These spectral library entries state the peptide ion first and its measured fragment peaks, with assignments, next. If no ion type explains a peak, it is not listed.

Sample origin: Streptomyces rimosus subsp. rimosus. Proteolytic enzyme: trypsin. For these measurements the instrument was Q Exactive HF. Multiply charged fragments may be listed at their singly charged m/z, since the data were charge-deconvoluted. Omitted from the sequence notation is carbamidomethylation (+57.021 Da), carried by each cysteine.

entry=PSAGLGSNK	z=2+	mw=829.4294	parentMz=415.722
mass,RelativeIntensity,Ion
60.045,193,imm(S)
70.066,9999,imm(P)
84.082,1875,imm(K-NH3)
86.097,1432,imm(L/I)
87.056,163,imm(N)
129.103,2856,y1-H2O
130.087,1160,y1-NH3
141.067,114,int. SA-H2O
147.113,1737,y1
157.098,1348,a2
159.078,120,int. SA
167.082,406,b2-H2O
185.092,1022,b2
216.099,137,int. SAG
238.120,260,b3-H2O
244.131,178,y2-NH3
256.131,178,b3
261.157,447,y2
295.142,105,b4-H2O
299.173,142,int. AGLG
313.153,342,b4
348.190,153,y3
405.209,651,y4
518.301,149,y5
575.315,787,y6
646.355,1043,y7
715.387,139,y8-H2O
733.384,2030,y8
P(correct): 99%

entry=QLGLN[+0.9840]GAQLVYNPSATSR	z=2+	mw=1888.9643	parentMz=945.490
mass,RelativeIntensity,Ion
136.076,635,imm(Y)
143.118,599,int. LG-CO
171.113,420,int. LG
175.119,1206,y1
200.103,296,int. AQ
214.156,2507,a2
224.140,736,b2-H2O
225.124,745,b2-NH3
229.119,278,int. LN[+0.9840]
242.151,2307,b2
244.093,423,int. N[+0.9840]GA
257.125,304,int. GAQ
262.152,549,y2
281.162,746,b3-H2O
282.143,537,b3-NH3
286.141,733,int. GLN[+0.9840]
299.173,2116,b3
343.160,629,int. GLN[+0.9840]G
357.177,281,int. LN[+0.9840]GA
363.199,765,y3
372.152,1103,int. N[+0.9840]GAQ
384.261,417,a4
394.247,882,b4-H2O
395.230,1119,b4-NH3
412.258,536,b4
434.237,534,y4
509.271,2585,b5-H2O
521.272,533,y5
566.299,276,b6-H2O
567.279,1501,b6-NH3
584.308,484,b6
601.297,828,y6-NH3
618.323,7431,y6
637.331,461,b7-H2O
638.316,1252,b7-NH3
655.343,759,b7
715.340,695,y7-NH3
732.365,4670,y7
765.393,374,b8-H2O
766.376,679,b8-NH3
783.406,323,b8
878.469,292,b9-H2O
879.459,1914,b9-NH3
895.429,9999,y8
978.533,228,b10-NH3
994.498,7304,y9
1107.581,5751,y10
1217.636,267,y11-H2O
1218.618,1208,y11-NH3
1235.643,4382,y11
1306.682,2403,y12
1345.682,220,y13-H2O
1363.702,5678,y13
1461.706,1130,y14-NH3
1478.727,8959,y14
1591.805,488,y15
1648.833,3776,y16
P(correct): 99%

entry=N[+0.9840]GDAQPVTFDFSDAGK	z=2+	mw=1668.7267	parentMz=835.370
mass,RelativeIntensity,Ion
120.081,690,imm(F)
129.103,814,y1-H2O
130.085,162,y1-NH3
145.061,251,a2
147.113,374,y1
159.075,451,int. DA-CO
169.134,582,int. PV-CO
173.056,770,b2
173.127,183,int. VT-CO
187.072,690,int. DA
197.129,475,int. PV
200.103,491,int. AQ
201.123,320,int. VT
204.135,519,y2
226.118,195,int. QP
244.092,184,int. GDA
249.123,156,int. TF
275.172,726,y3
288.083,3222,b3
298.175,492,int. PVT
331.126,1215,a4
341.110,412,b4-H2O
359.120,2390,b4
364.151,271,int. TFD
390.201,588,y4
469.165,373,b5-H2O
470.153,815,b5-NH3
477.231,952,y5
487.177,659,b5
560.272,608,int. PVTFD
624.301,1784,y6
707.344,291,int. PVTFDF
739.323,1310,y7
886.397,1265,y8
969.438,397,y9-H2O
987.443,2634,y9
1069.488,843,y10-NH3
1086.507,384,y10
1165.551,632,y11-H2O
1183.566,9999,y11
1293.616,818,y12-H2O
1294.599,461,y12-NH3
P(correct): 98%

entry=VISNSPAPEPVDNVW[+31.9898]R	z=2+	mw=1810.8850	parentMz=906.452
mass,RelativeIntensity,Ion
141.102,723,int. PA-CO
157.097,450,int. SP-CO
157.108,439,y1-H2O
158.092,431,y1-NH3
159.091,795,imm(W)
169.098,1619,int. PA
175.120,5343,y1
185.092,440,int. SP
185.166,4635,a2
197.129,576,int. PV
199.108,825,int. PE-CO
201.123,564,int. IS
202.083,2573,int. SN
213.160,3179,b2
227.103,2294,int. PE
238.119,834,int. SPA-H2O
256.129,913,int. SPA
271.106,1252,int. SNS-H2O
282.182,529,b3-H2O
289.115,3370,int. SNS
300.193,583,b3
312.157,453,int. PVD
370.175,792,int. NSPA
375.180,7422,y2-H2O
393.191,522,y2
395.197,558,int. PAPE
402.202,503,int. ISNS
414.238,519,b4
426.200,818,int. PVDN
483.257,825,b5-H2O
501.271,1731,b5
525.270,1457,int. PVDNV
588.293,1447,y4-H2O
606.299,2535,y4
651.345,407,b7-H2O
652.325,715,b7-NH3
703.323,604,y5-H2O
721.328,706,y5
878.436,454,b9-NH3
899.437,2937,y7-H2O
917.452,7219,y7
1125.540,3109,y9-H2O
1143.547,9999,y9
1214.580,1197,y10
1293.632,3845,y11-H2O
1311.638,7986,y11
1398.671,1039,y12
1581.738,1168,y14-H2O
P(correct): 90%